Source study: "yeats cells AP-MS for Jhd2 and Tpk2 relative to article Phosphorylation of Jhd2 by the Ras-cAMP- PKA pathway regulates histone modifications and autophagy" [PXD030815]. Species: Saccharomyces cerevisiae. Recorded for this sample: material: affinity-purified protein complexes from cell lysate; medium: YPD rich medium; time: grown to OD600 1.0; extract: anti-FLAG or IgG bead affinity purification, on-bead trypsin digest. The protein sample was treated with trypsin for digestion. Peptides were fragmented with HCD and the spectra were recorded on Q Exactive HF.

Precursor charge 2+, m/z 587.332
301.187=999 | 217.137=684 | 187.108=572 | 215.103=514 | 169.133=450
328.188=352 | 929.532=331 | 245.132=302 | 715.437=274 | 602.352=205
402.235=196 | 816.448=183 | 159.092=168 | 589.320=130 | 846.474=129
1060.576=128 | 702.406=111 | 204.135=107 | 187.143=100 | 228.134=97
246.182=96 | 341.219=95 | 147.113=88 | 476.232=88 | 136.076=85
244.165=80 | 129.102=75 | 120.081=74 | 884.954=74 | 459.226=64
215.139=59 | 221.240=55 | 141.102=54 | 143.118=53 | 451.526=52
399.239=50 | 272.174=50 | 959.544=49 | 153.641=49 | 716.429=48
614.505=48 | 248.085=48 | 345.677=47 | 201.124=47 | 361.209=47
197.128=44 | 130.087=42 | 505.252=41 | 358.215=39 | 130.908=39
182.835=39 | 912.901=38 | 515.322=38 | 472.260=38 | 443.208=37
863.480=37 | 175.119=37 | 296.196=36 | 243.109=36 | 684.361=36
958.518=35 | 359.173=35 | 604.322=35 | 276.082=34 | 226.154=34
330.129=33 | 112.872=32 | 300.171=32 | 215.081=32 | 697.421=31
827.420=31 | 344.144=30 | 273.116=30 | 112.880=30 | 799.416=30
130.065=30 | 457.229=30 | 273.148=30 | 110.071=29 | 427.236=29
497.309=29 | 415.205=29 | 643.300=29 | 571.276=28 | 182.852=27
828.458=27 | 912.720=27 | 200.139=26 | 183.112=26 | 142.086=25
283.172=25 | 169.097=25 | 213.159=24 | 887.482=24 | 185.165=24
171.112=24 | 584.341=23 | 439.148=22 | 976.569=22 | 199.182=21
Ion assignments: y1 at 147.113 | y2 at 246.182 | y3 at 361.209 | y4 at 476.232 | y5 at 589.320 | y6 at 702.406 | y7 at 816.448 | y8 at 929.532 | y9 at 1060.576 | b2 at 245.132 | b3 at 358.215 | b4 at 472.260 | y1-H2O at 129.102 | y1-NH3 at 130.087 | y7-NH3 at 799.416 | a2 at 217.137 | DDV internal at 330.129 | LNL internal at 341.219 | IDD internal at 344.144 | MLN internal at 359.173 | LIDD internal at 457.229
Interpretation: IMLNLIDDVK 99%
Mods: none
Formula: C52H92N12O16S
Monoisotopic mass: 1172.6475 Da
Explained intensity: 28%
Cleavages seen: 9 of 9
Source protein: 26S proteasome regulatory subunit RPN6 (RPN6, Q12377)
Location: 270-279
Taxon: Saccharomyces cerevisiae